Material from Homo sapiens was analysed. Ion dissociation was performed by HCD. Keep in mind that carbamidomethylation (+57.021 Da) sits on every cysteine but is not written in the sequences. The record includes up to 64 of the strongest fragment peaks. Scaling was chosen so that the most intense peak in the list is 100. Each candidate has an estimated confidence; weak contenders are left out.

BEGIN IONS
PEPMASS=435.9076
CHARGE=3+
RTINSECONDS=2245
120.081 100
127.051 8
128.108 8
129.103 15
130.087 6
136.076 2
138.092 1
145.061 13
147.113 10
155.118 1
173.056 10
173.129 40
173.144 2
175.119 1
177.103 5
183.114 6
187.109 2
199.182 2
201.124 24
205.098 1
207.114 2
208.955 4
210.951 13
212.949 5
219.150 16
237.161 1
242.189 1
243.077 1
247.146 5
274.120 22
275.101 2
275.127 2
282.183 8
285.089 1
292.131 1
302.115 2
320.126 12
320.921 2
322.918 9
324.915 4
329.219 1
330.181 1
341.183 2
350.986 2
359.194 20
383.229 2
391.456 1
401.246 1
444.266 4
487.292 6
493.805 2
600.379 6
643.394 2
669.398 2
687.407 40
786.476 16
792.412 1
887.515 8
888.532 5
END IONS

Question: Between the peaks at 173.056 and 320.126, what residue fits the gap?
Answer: The gap amounts to 147.070; the matching residue is phenylalanine (F) at residue mass 147.068.

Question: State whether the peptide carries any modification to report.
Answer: No, nothing to report.

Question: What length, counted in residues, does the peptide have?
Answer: Residue count: 12.

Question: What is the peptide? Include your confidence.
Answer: DGFVTVSLKPDK
Probability correct: 0.99
Runners-up: none found

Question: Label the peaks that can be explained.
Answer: 120.081 is immonium F, 129.103 is y1-H2O, 130.087 is y1-NH3, 145.061 is a2, 147.113 is y1, 173.056 is b2, 173.129 is int. VT-CO, 177.103 is int. GF-CO, 183.114 is int. VT-H2O, 187.109 is int. VS, 201.124 is int. VT, 205.098 is int. GF, 219.150 is int. FV-CO, 242.189 is int. LK, 247.146 is int. FV, 292.131 is a3, 302.115 is b3-H2O, 320.126 is b3, 329.219 is int. SLK, 341.183 is y3-H2O, 359.194 is y3, 444.266 is y8 2+, 487.292 is y4, 493.805 is y9 2+, 600.379 is y5, 669.398 is y6-H2O, 687.407 is y6, 786.476 is y7, 887.515 is y8

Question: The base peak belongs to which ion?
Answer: You are looking at immonium F at m/z 120.081, which corresponds to the immonium ion of phenylalanine.

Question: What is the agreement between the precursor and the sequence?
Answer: m/z (calc) = 435.9065; error = +2.6 ppm.

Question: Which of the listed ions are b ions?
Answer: b2 and b3.